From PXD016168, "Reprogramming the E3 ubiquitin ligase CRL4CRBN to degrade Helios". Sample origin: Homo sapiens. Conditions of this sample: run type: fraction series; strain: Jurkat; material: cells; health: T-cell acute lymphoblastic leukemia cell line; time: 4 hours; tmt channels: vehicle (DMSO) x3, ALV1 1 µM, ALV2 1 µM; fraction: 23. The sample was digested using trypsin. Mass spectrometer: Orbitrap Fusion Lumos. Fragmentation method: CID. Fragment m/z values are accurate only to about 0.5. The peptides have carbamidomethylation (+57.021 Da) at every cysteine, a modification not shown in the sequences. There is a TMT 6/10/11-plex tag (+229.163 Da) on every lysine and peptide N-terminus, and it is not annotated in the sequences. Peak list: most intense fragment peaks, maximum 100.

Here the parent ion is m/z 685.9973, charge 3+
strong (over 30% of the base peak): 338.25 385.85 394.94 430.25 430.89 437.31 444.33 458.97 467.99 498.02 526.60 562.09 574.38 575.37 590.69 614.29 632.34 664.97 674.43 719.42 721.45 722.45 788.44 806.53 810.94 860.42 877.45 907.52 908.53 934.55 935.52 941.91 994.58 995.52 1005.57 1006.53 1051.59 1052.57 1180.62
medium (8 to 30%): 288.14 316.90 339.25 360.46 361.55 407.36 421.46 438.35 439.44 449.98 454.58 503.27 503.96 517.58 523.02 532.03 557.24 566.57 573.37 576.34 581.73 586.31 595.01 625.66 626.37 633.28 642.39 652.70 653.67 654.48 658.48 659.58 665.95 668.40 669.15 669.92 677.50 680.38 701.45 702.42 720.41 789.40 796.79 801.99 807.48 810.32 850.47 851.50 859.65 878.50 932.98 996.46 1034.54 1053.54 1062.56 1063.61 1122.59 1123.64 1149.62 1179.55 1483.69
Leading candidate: DVMGSSAGAGSGEFHVYR, 99%
PTMs: only the fixed ones; Intensity explained: 48%
Peak annotations:
mz,ion
338.25,y2+
437.31,y3+
438.35,y3+ isotope
444.33,b2+
498.02,y8++
503.27,b9++
523.02,b10-H2O++
526.60,y9++
532.03,b10++
562.09,y10++
566.57,b11-H2O++
574.38,y4+
575.37,b3+ or b11++
590.69,y11++
595.01,b12-H2O++
632.34,b4+
633.28,b4+ isotope
659.58,b13-H2O++
668.40,b13++
680.38,precursor-H2O+++
701.45,b5-H2O+
702.42,b5-H2O+ isotope
719.42,b5+
721.45,y5+
788.44,b6-H2O+
789.40,b6-H2O+ isotope
806.53,b6+
810.32,b15++
850.47,y6+
877.45,b7+
878.50,b7+ isotope
907.52,y7+
934.55,b8+
935.52,b8+ isotope
941.91,b17++
994.58,y8+
1005.57,b9+
1034.54,y9-NH3+ or a10+
1051.59,y9+
1062.56,b10+
1122.59,y10+
1149.62,b11+
1179.55,y11+